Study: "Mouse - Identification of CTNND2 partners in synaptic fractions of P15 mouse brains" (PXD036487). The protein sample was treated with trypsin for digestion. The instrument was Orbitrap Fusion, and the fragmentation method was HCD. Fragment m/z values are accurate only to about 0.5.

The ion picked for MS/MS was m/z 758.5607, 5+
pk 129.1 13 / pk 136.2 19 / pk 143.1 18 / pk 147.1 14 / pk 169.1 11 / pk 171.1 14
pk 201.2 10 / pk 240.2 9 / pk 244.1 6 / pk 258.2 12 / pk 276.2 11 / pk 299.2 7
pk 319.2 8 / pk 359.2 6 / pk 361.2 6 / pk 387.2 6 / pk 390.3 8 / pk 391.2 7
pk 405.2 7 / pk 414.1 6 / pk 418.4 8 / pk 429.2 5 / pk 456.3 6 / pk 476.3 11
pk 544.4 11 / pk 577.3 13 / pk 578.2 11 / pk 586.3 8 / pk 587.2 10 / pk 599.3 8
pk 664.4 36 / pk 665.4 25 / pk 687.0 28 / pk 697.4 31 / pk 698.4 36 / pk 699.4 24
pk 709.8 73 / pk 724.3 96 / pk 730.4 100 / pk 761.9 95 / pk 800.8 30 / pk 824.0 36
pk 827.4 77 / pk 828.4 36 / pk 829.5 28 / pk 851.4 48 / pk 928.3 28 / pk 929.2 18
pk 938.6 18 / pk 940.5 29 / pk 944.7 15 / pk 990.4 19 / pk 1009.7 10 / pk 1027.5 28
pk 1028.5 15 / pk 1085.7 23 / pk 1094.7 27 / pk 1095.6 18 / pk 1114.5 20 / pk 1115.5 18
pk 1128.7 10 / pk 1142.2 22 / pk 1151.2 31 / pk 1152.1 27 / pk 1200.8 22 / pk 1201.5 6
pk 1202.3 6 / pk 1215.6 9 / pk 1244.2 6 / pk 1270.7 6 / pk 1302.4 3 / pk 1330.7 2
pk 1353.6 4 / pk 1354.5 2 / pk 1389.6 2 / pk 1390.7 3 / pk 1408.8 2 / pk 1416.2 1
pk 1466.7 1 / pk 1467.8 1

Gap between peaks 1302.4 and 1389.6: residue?
Between the peaks lies a gap of 87.2, matching serine (S), for which the residue mass is 87.0.

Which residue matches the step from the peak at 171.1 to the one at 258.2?
Between the peaks lies a gap of 87.1, matching serine (S), for which the residue mass is 87.0.

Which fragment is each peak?
y1 +K at 147.1, y2 +E at 276.2, y3 +E at 405.2, y4 +A at 476.3, y5 +T at 577.3, y6 +S at 664.4, y7 +Y at 827.4, y7++ at 414.1, y8 +L at 940.5, y9 +S at 1027.5, y10 +S at 1114.5, y11 +T at 1215.6, y12 +S at 1302.4, y13 +S at 1389.6, y21+++ at 724.3, b2 +AV at 171.1, b3 +S at 258.2, b21++ at 1094.7, b21+++ at 730.4, b22++ +L at 1151.2, b23++ +V at 1200.8, b24++ +S at 1244.2, y1-H2O at 129.1, b3-H2O at 240.2, b22-H2O++ at 1142.2, a2 at 143.1, y21++ or b21-H2O++ at 1085.7, Imm-Y at 136.2, y7 13C at 828.4, y9 13C at 1028.5, y10 13C at 1115.5

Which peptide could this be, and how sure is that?
AVSHSGSFRDSMEEVHGSSLSLVSSTSSLYSTAEEK (confident)